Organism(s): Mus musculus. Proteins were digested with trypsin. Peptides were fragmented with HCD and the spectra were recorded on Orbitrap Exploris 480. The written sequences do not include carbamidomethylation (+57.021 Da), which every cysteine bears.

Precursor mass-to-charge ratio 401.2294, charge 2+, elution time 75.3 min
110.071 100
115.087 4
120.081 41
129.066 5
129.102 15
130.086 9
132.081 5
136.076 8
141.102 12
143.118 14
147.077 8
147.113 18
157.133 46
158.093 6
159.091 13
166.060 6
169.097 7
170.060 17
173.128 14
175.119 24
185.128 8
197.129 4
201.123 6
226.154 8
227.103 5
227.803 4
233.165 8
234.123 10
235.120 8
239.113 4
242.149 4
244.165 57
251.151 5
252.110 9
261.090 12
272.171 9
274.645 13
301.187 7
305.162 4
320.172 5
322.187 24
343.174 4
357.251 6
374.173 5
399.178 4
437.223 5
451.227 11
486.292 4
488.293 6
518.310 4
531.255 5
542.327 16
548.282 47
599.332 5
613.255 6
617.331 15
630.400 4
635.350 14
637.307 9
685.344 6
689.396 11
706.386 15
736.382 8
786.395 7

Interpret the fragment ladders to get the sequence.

The precursor ion at m/z 401.2294 carries charge 2+, so its neutral mass is 800.444 Da.

y ions read from the C-terminal end; the starting point is water plus a proton (19.018):
y1 147.113: +128.095 = K
y2 244.165: +97.052 = P
y3 357.251: +113.086 = L/I
y4 486.292: +129.041 = E
y5 617.331: +131.039 = M
Taking the last y ion from MH+ leaves 184.12 = a mass that would fit A + L/I

So far the sequence reads [184.12 Da]MELPK, with masses in place of the unread parts. Any L could be I.

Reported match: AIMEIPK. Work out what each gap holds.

184.12 = AI (calculated 184.121)
Whole peptide: calculated 800.447 Da, measured 800.444.

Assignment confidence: confident
Ion assignments:
147.113	y1
244.165	y2
357.251	y3
486.292	y4
617.331	y5
185.128	b2
129.102	y1-H2O
130.086	y1-NH3
226.154	y2-H2O
157.133	a2
374.173	int. IME